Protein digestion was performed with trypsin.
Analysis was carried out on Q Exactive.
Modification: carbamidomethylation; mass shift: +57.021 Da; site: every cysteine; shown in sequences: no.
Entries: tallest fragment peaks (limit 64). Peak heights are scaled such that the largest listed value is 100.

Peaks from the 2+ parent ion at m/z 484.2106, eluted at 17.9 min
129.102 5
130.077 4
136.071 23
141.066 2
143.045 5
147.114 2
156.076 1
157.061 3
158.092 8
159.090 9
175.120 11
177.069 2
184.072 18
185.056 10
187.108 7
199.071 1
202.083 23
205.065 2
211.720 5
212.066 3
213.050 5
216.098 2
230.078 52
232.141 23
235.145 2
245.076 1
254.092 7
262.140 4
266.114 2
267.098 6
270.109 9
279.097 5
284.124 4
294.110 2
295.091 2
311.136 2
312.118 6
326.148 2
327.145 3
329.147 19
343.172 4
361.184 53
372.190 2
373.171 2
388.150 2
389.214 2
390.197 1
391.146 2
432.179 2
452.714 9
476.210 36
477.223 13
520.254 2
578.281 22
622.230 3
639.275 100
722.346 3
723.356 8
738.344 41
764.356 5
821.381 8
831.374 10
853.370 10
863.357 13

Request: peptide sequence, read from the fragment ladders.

Precursor at m/z 484.2106 and 2+, hence neutral mass 966.407 Da.

The y ladder begins at 19.018 (water plus a proton) and is read from the C-terminus:
y1 175.120: +156.102 = R
y2 232.141: +57.021 = G
y3 361.184: +129.043 = E
y4 476.210: +115.026 = D
y5 639.275: +163.065 = Y
y6 738.344: +99.069 = V
y7 853.370: +115.026 = D
Step from the final y ion to the whole peptide (MH+): 114.04 = N

Start at 1.007 (a proton) and follow the b series from the N-terminus:
b2 230.078: +229.071 = possibly D + N
b3 329.147: +99.069 = V

matched_peptide = NDVYDEGR; calculated_mass = 966.404 Da.

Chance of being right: 99%
Peak identities:
y1-NH3	158.092
y1	175.120
a2	202.083
b2-H2O	212.066
b2-NH3	213.050
b2	230.078
y2	232.141
DE internal	245.076
YD internal	279.097
b3-H2O	311.136
b3-NH3	312.118
b3	329.147
y3-H2O	343.172
y3	361.184
y4	476.210
y5	639.275
y6	738.344
y7	853.370
Further peaks fit a co-eluting peptide: M[+15.9949]GWTSQDK, 2+, precursor 484.71. Ions: y1 147.114, b2 205.065, y2 262.140, y3 390.197, b3 391.146, y5 578.281, y6 764.356, y7 821.381